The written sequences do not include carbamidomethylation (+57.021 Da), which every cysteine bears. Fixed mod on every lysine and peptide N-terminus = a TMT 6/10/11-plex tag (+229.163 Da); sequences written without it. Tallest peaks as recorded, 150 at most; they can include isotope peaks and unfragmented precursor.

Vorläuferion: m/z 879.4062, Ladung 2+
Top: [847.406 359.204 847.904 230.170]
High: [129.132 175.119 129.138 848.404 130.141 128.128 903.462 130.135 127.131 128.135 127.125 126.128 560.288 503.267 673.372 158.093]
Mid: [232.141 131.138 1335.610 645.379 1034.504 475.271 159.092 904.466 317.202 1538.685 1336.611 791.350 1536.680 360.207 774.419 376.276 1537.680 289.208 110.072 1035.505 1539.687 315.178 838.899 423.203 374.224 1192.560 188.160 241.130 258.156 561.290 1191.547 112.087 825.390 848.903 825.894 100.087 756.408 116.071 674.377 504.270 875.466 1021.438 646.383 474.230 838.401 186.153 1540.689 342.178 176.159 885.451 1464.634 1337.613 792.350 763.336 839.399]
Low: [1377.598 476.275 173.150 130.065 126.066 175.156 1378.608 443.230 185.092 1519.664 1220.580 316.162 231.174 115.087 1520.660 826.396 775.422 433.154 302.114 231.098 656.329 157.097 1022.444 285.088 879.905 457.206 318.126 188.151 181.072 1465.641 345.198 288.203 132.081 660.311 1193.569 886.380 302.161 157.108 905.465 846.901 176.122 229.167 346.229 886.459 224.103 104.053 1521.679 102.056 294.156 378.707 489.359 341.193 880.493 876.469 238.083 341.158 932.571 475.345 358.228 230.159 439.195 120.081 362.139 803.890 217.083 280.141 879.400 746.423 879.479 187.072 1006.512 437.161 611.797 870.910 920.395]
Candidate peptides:
  SGEGITEMWDTM[+15.9949]R: 0.99
Molecular formula: C70[13C]4H117N18[15N]O26S2
Calculated monoisotopic mass: 1756.7963 Da
Share of listed intensity explained: 78%
Backbone bonds with an ion: 11 of 12
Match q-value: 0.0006
Taxon: Mus musculus
Order taken from the database: T11-M12
Explained peaks:
y1: 175.119
y3: 423.203
b1: 317.202
b2: 374.224
b3: 503.267
b4: 560.288
b5: 673.372
b6: 774.419
b7: 903.462
b8: 1034.504
b9: 1220.580
b10: 1335.610
y1-H2O: 157.108
y1-NH3: 158.093
y2-CH4SO: 258.156
y3-CH4SO: 359.204
y4-CH4SO: 474.230
y5-CH4SO: 660.311
y6-CH4SO: 791.350
y7-CH4SO: 920.395
y8-CH4SO: 1021.438
y10-CH4SO: 1191.547
b6-H2O: 756.408
b7-H2O: 885.451
a1: 289.208
a2: 346.229
a3: 475.271
a5: 645.379
a6: 746.423
a7: 875.466
a8: 1006.512
p-CH4SO²⁺: 847.406
p²⁺: 879.400
TEM internal: 362.139
MWD internal: 433.154
imm(E): 102.056
imm(M): 104.053
imm(R-NH3): 112.087
imm(W): 159.092
whole tag: 230.170
tag reporter: 126.128
tag reporter: 127.125
tag reporter: 127.131
tag reporter: 128.128
tag reporter: 128.135
tag reporter: 129.132
tag reporter: 129.138
tag reporter: 130.135
tag reporter: 130.141
tag reporter: 131.138
y1 isotope: 176.122
whole tag isotope: 231.174
y3-CH4SO isotope: 360.207
a3 isotope: 476.275
b3 isotope: 504.270
b4 isotope: 561.290
a5 isotope: 646.383
b5 isotope: 674.377
b6 isotope: 775.422
y6-CH4SO isotope: 792.350
p-CH4SO²⁺ isotope: 847.904
p-CH4SO²⁺ 2nd isotope: 848.404
p-CH4SO²⁺ 3rd isotope: 848.903
a7 isotope: 876.469
b7-H2O isotope: 886.459
b7 isotope: 904.466
b7 2nd isotope: 905.465
y8-CH4SO isotope: 1022.444
b8 isotope: 1035.505
y10-CH4SO isotope: 1192.560
y10-CH4SO 2nd isotope: 1193.569
b10 isotope: 1336.611
b10 2nd isotope: 1337.613

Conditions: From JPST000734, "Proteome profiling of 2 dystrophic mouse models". Species of origin: Mus musculus. Sample details: strain: C57BL/6 background; material: tibialis anterior muscle; health: mixed: healthy and Duchenne muscular dystrophy models; multiplexed genotypes: wild type, mdx, mdx52 (3 mice each); fraction: IEF fraction 23. Protein digestion was performed with trypsin. Acquisition details: instrument Q Exactive, fragmentation HCD.